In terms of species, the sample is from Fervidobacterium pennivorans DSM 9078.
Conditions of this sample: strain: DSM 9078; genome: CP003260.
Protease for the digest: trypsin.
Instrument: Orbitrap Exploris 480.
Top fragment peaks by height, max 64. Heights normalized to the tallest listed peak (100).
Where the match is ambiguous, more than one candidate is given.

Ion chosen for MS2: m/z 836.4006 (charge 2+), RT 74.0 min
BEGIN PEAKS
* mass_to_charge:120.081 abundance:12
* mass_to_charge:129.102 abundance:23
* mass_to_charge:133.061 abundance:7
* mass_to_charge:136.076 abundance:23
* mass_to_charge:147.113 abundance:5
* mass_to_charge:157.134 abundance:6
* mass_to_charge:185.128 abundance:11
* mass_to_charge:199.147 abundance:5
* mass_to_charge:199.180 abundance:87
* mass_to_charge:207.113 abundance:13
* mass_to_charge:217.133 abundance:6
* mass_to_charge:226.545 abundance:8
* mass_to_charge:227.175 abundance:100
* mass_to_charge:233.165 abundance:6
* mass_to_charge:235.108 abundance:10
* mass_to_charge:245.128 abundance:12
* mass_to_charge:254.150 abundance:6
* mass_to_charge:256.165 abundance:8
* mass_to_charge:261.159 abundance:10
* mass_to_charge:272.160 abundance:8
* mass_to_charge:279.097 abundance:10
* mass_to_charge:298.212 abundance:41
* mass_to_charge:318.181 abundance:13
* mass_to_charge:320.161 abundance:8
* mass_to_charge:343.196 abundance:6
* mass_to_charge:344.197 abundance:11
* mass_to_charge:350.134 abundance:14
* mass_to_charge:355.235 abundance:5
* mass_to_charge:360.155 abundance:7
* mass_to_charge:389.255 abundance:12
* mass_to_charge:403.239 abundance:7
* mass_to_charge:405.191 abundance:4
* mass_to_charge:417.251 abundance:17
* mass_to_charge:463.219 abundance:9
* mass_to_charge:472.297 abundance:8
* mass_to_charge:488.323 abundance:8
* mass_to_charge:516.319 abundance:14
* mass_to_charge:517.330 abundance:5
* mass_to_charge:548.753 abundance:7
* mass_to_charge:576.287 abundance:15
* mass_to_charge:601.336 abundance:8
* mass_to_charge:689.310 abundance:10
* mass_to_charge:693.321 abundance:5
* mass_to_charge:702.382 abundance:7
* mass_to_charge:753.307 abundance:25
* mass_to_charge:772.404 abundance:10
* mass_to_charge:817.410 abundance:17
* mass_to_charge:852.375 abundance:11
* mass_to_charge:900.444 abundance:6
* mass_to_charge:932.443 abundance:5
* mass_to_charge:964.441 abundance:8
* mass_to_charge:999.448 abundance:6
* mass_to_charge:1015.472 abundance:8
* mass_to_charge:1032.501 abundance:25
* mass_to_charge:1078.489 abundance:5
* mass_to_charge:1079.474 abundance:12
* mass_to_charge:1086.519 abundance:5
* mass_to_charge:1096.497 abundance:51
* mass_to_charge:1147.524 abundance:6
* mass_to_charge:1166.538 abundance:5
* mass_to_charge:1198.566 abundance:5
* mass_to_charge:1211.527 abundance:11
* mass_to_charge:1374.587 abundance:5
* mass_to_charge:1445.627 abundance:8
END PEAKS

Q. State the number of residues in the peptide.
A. A total of 14 residues.

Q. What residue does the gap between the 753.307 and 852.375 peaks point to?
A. They sit 99.068 apart, and that matches valine (V) (residue mass 99.068).

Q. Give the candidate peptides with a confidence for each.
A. ILAYDPFVKETDM(ox)N
Confidence: 0.99
Other candidates: -

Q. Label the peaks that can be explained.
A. 120.081 immonium F; 133.061 y1; 136.076 immonium Y; 157.134 int LA-CO; 185.128 int LA; 199.180 a2; 207.113 int AY-CO; 217.133 int PF-CO; 227.175 b2; 235.108 int AY; 245.128 int PF; 279.097 int YD; 298.212 b3; 344.197 int PFV; 350.134 int AYD; 360.155 int DPF; 463.219 int LAYD; 548.753 y9++; 601.336 int PFVKE; 689.310 y6-CH4SO; 702.382 int PFVKET; 753.307 y6; 852.375 y7; 999.448 y8; 1032.501 y9-CH4SO; 1078.489 y9-H2O; 1079.474 y9-NH3; 1096.497 y9; 1147.524 y10-CH4SO; 1211.527 y10; 1374.587 y11; 1445.627 y12